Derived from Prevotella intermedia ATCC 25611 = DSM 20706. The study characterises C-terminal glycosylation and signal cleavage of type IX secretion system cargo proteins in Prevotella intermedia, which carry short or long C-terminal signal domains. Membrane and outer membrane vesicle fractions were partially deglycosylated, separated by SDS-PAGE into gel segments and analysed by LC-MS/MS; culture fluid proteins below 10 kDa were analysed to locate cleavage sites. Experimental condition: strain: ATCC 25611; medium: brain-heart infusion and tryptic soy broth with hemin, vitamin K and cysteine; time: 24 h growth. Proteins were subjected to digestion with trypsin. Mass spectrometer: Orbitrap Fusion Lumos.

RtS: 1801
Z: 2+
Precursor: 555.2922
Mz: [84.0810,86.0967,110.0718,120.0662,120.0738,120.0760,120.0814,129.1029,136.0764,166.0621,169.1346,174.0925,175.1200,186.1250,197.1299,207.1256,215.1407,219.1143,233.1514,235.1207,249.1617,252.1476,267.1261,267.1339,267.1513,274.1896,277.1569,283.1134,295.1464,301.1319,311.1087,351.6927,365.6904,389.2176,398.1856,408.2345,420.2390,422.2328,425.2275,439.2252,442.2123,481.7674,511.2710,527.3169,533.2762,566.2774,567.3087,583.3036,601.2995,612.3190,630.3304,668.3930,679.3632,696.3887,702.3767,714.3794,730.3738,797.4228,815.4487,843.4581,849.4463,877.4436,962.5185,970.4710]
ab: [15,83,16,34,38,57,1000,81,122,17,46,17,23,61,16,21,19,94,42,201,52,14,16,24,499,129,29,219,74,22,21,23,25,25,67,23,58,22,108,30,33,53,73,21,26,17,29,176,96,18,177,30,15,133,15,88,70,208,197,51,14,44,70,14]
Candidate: FFGKPHYLT (secure, 99%)
PTMs: none; Molecular formula: C56H76N12O12; Monoisotopic mass: 1108.5706 Da; Precursor error: -0.6 ppm; Matched intensity: 62%; Cleavages seen: 7 of 8; Taxon: Prevotella intermedia; Measured neutral mass: 1108.570 Da; Termini: one end was not made by the enzyme; Order not fixed by the main ion series: G3-K4
Labelled peaks: Imm-K-NH3 = 84.0810, Imm-L/I = 86.0967, Imm-H = 110.0718, y1 = 120.0662, Imm-F = 120.0814, Imm-Y = 136.0764, int. GK = 186.1250, int. PH-CO = 207.1256, y2-H2O = 215.1407, y2 = 233.1514, int. PH = 235.1207, int. YL-CO = 249.1617, a2 = 267.1513, int. YL = 277.1569, b2 = 295.1464, int. HY = 301.1319, int. PHY = 398.1856, int. GKPH = 420.2390, b7^2 = 439.2252, y8^2 = 481.7674, int. PHYL = 511.2710, y4 = 533.2762, y5-H2O = 612.3190, y5 = 630.3304, b6 = 714.3794, y7 = 815.4487, a7 = 849.4463, b7 = 877.4436, y8 = 962.5185